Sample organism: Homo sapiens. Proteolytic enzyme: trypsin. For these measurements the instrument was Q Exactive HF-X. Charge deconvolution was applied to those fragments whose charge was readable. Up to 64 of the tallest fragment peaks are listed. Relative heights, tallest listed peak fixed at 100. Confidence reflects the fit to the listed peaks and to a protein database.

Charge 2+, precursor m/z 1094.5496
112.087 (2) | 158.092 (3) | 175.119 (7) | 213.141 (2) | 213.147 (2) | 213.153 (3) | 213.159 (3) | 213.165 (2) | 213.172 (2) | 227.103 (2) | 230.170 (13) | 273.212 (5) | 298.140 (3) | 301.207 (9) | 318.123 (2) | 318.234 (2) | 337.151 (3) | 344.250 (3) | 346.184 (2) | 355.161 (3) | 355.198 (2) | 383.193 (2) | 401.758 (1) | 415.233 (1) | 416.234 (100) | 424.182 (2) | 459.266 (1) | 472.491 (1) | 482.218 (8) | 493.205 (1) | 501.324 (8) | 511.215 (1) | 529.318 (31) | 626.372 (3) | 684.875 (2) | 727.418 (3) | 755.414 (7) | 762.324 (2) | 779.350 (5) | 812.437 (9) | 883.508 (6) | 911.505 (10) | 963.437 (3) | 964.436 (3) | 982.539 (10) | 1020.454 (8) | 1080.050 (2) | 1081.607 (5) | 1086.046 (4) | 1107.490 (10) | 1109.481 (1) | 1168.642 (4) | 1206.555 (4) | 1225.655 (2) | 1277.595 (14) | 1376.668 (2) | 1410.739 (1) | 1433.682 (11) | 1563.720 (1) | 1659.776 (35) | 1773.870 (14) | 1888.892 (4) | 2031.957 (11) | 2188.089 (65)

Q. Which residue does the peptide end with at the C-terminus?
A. Residue: arginine (R).

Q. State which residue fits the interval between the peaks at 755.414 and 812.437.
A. The gap equals 57.023 and corresponds to glycine (G), which has a residue mass of 57.021.

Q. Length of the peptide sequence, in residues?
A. Length: 19 residues.

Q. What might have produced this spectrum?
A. [TMT6plex]-ADLPEGVAVSGPSPAEFC[Carbamidomethyl]R - 0.99

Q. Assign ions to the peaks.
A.
* 416.234 = b2+
* 2188.089 = precursor+
* 1659.776 = y16+
* 529.318 = b3+
* 1277.595 = y12+
* 230.170 = whole tag
* 1433.682 = y14+
* 982.539 = b8+
* 1107.490 = y10+
* 911.505 = b7+
* 301.207 = b1+
* 812.437 = b6+
* 482.218 = y3+
* 1020.454 = y9+
* 501.324 = a3+
* 175.119 = y1+
* 755.414 = b5+
* 883.508 = a7+
* 779.350 = y6+
* 1081.607 = b9+
* 273.212 = a1+
* 1206.555 = y11+
* 1168.642 = b10+
* 158.092 = y1-NH3+
* 964.436 = y8+ iso1
* 727.418 = a5+
* 626.372 = b4+
* 963.437 = y8+
* 298.140 = int(PAE)
* 112.087 = immonium R-NH3
* 318.123 = y2-NH3+
* 1376.668 = y13+
* 383.193 = int(PEGV)
* 227.103 = int(PE)
* 762.324 = y6-NH3+
* 1225.655 = b11+

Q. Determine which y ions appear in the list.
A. y1, y3, y6, y8, y9, y10, y11, y12, y13, y14 and y16.

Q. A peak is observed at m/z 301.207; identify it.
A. The ion b1+ accounts for m/z 301.207: the first residue (A), charge 1+.

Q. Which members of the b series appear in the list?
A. b1, b2, b3, b4, b5, b6, b7, b8, b9, b10 and b11.

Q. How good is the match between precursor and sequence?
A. Theoretical m/z = 1094.5489, thus error = +0.6 ppm.